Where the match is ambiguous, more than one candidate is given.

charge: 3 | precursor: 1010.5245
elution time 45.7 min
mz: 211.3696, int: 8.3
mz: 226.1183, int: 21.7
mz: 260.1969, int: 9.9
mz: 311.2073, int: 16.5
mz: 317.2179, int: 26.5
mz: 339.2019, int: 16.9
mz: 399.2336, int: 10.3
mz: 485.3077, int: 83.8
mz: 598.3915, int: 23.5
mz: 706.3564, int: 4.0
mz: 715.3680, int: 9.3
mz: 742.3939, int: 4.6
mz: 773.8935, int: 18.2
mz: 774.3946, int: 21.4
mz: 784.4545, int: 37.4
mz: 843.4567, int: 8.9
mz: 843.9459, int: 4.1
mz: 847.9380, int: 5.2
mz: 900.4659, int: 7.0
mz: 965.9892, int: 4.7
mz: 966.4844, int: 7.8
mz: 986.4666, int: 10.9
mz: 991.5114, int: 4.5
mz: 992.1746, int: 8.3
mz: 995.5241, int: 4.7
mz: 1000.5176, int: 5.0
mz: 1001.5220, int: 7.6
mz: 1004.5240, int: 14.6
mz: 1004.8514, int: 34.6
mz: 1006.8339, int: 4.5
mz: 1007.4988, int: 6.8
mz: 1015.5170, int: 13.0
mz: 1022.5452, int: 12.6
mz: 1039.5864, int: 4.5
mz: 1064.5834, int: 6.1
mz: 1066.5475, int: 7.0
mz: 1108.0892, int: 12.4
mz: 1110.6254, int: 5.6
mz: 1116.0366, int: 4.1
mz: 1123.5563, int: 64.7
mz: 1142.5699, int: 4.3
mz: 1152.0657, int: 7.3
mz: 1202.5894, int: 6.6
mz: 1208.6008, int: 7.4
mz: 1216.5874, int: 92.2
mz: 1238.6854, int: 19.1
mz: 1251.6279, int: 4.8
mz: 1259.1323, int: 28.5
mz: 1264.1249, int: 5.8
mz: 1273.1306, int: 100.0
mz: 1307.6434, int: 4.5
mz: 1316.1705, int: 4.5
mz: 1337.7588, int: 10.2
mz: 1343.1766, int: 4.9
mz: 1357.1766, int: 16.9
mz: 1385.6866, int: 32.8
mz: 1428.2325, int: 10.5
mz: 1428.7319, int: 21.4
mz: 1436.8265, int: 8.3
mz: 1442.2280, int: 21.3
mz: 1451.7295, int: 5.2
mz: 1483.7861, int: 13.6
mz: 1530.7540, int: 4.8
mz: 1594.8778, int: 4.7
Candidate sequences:
  RIEQMQAEGVTFRPGVMVTDGELPAGIK, 0.99
PTMs: none
Elemental formula: C131H217N37O41S2
Mass error: +1.4 ppm
Intensity explained: 76%
Backbone bonds with an ion: 14 of 27
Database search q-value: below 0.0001
Protein match: Glutamate synthase [NADPH] small chain (gltD, Q0K673)
Position in protein: 199-226
Peaks accounted for:
ion	m/z
y2	260.1969
y3	317.2179
y5	485.3077
y6	598.3915
y8	784.4545
y15	1483.7861
y15++	742.3939
y20++	1022.5452
y25++	1316.1705
b3	399.2336
b8	986.4666
b10	1142.5699
b13++	773.8935
b16++	900.4659
b17++	965.9892
b18++	1015.5170
b20++	1123.5563
b21++	1152.0657
b22++	1216.5874
b23++	1273.1306
b25++	1357.1766
b26++	1385.6866
b27++	1442.2280
y25-NH3++	1307.6434
y27-H2O++	1428.2325
b23-H2O++	1264.1249
parent-H2O+++	1004.5240
parent-NH3+++	1004.8514
internal PAG	226.1183
internal LPAG	339.2019
b13++ iso1	774.3946
b17++ iso1	966.4844
y27-H2O++ iso1	1428.7319

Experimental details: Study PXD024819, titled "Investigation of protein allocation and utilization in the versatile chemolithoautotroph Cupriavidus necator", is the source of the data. Origin (species): Cupriavidus necator H16. Recorded for this sample: strain: H16 (DSM 428); genome: GCA_000009285.2; material: whole cells; setting: chemostat steady state; medium: minimal medium, ammonium limitation (fructose carbon source); dilution rate: 0.20 per hour. Cleavage enzyme: trypsin. These are HCD spectra acquired on Q Exactive HF.